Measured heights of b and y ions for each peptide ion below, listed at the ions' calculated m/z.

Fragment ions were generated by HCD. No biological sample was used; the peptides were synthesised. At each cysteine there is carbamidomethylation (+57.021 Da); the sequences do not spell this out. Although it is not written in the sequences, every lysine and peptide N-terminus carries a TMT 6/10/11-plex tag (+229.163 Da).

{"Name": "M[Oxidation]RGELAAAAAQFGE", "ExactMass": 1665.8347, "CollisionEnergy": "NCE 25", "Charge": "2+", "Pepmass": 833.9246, "peak_list": [[148.060,40,"y1"],[205.082,50,"y2"],[352.150,190,"y3"],[480.209,80,"y4"],[487.768,20,"b7++"],[523.287,60,"b8++"],[533.307,20,"b2"],[551.246,50,"y5"],[558.805,120,"b9++"],[594.324,190,"b10++"],[622.283,30,"y6"],[658.353,999,"b11++"],[693.320,30,"y7"],[719.371,20,"b4"],[731.887,639,"b12++"],[760.398,270,"b13++"],[764.357,20,"y8"],[903.492,30,"b6"],[974.529,30,"b7"],[1045.566,40,"b8"],[1116.603,40,"b9"],[1187.640,40,"b10"],[1315.699,30,"b11"]]}

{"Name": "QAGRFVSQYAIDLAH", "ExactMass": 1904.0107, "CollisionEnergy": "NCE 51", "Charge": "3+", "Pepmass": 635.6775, "peak_list": [[120.081,100,"F immonium"],[156.077,999,"y1"],[227.114,110,"y2"],[228.116,10,"y4++"],[321.698,70,"b4++"],[358.229,130,"b1"],[395.232,20,"b5++"],[429.266,70,"b2"],[444.766,20,"b6++"],[486.287,60,"b3"],[488.282,60,"b7++"],[552.312,150,"b8++"],[633.843,50,"b9++"],[642.388,10,"b4"],[669.362,20,"b10++"],[975.557,20,"b7"],[1103.616,20,"b8"],[1337.716,10,"b10"]]}

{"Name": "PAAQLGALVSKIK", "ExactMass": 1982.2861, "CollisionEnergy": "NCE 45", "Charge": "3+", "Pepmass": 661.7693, "peak_list": [[376.276,919,"y1"],[398.260,649,"b2"],[423.812,70,"y3++"],[467.328,110,"y4++"],[469.297,669,"b3"],[489.360,410,"y2"],[516.863,60,"y5++"],[573.405,50,"y6++"],[597.356,999,"b4"],[637.434,60,"y8++"],[693.976,50,"y9++"],[710.440,280,"b5"],[747.974,50,"b11++"],[758.005,50,"y10++"],[767.461,529,"b6"],[804.516,40,"b12++"],[838.498,549,"b7"],[846.618,140,"y3"],[933.650,430,"y4"],[951.582,300,"b8"],[1032.718,230,"y5"],[1050.651,140,"b9"],[1137.683,80,"b10"],[1145.802,110,"y6"],[1216.839,60,"y7"],[1273.861,210,"y8"],[1386.945,70,"y9"]]}

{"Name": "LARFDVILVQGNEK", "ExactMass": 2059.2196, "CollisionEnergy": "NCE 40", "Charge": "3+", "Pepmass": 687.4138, "peak_list": [[285.700,60,"b3++"],[343.254,80,"b1"],[376.276,260,"y1"],[414.291,40,"b2"],[416.748,999,"b5++"],[466.282,270,"b6++"],[505.318,120,"y2"],[522.824,370,"b7++"],[570.393,10,"b3"],[579.366,320,"b8++"],[619.361,90,"y3"],[628.900,70,"b9++"],[676.383,390,"y4"],[692.929,40,"b10++"],[717.461,20,"b4"],[721.440,20,"b11++"],[778.462,10,"b12++"],[804.441,190,"y5"],[832.488,220,"b5"],[859.494,20,"y13++"],[903.510,120,"y6"],[931.556,140,"b6"],[1044.640,150,"b7"],[1157.724,120,"b8"],[1256.793,40,"b9"]]}

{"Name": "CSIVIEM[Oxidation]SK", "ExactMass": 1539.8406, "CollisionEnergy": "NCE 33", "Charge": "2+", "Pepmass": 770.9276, "peak_list": [[376.276,390,"y1"],[390.201,659,"b1"],[463.308,370,"y2"],[477.233,519,"b2"],[590.317,819,"b3"],[610.343,150,"y3"],[689.385,999,"b4"],[802.469,480,"b5"],[852.470,170,"y5"],[931.512,360,"b6"],[951.538,140,"y6"],[1064.622,30,"y7"],[1078.547,40,"b7"],[1151.654,80,"y8"],[1165.579,20,"b8"]]}